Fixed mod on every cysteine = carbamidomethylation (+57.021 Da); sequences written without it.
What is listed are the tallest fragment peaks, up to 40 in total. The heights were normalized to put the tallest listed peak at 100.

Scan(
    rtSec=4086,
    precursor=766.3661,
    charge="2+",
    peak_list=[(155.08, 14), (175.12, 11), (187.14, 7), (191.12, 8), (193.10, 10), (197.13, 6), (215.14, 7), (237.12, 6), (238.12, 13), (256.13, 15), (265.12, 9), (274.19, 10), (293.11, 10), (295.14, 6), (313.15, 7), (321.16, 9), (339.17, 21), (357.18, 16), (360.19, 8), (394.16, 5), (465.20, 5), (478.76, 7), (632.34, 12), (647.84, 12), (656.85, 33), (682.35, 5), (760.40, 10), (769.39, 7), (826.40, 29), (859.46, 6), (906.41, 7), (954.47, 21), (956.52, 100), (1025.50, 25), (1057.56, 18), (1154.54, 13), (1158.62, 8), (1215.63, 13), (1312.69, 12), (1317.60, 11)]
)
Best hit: ITYEAQGSSGYSLR (0.90)
Molecular formula: C66H102N18O24
Error: -9.0 ppm
Intensity explained: 29%
Cleavages seen: 8 of 13
Protein's organism: Rattus norvegicus
Order not shown by the fragments: I1-T2, S9-L13
Ion assignments: [(175.12, "y1"), (682.35, "y6"), (769.39, "y7"), (826.40, "y8"), (954.47, "y9"), (1025.50, "y10"), (1154.54, "y11"), (1317.60, "y12"), (215.14, "b2"), (197.13, "b2-H2O"), (360.19, "b3-H2O"), (187.14, "a2"), (394.16, "int(TYE)"), (465.20, "int(TYEA)")]

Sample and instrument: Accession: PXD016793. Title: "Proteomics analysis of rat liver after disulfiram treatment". Source species: Rattus norvegicus. Experimental condition: strain: Sprague-Dawley; material: liver; treatment: disulfiram; dose: 100 mg/kg body weight; medium: standard diet; time: 12 weeks. Proteins were subjected to digestion with trypsin. Mass spectrometer Q Exactive, fragmentation HCD.